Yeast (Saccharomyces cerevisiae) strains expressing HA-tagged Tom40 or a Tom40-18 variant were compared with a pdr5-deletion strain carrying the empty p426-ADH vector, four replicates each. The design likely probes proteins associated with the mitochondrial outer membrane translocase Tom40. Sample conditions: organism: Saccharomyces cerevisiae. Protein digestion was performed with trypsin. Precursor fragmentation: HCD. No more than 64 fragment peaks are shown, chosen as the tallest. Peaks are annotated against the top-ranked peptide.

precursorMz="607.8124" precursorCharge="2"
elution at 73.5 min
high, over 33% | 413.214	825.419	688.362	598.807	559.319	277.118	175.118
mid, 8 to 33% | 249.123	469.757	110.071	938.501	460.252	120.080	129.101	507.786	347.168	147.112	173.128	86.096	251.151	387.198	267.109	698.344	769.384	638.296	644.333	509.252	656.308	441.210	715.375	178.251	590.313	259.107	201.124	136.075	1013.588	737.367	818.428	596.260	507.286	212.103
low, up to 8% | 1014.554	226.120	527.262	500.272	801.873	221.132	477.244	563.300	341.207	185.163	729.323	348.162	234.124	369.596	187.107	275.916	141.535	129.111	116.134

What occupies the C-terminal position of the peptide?
R (arginine).

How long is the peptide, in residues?
10 residues long.

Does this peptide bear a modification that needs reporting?
No, there is none to report.

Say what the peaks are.
175.118 = y1 +R | 347.168 = y3 +GD | 460.252 = y4 +I | 559.319 = y5 +V | 688.362 = y6 +E | 825.419 = y7 +H | 413.214 = y7++ | 938.501 = y8 +I | 469.757 = y8++ | 277.118 = b2 +EF | 527.262 = b4 +IH | 656.308 = b5 +E | 259.107 = b2-H2O | 509.252 = b4-H2O | 638.296 = b5-H2O | 737.367 = b6-H2O | 249.123 = a2 | 598.807 = prec-H2O++ | 251.151 = int IH | 267.109 = int HE | 86.096 = immonium L/I | 110.071 = immonium H | 120.080 = immonium F

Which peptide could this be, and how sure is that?
- EFIHEVIGDR (prob. 99%)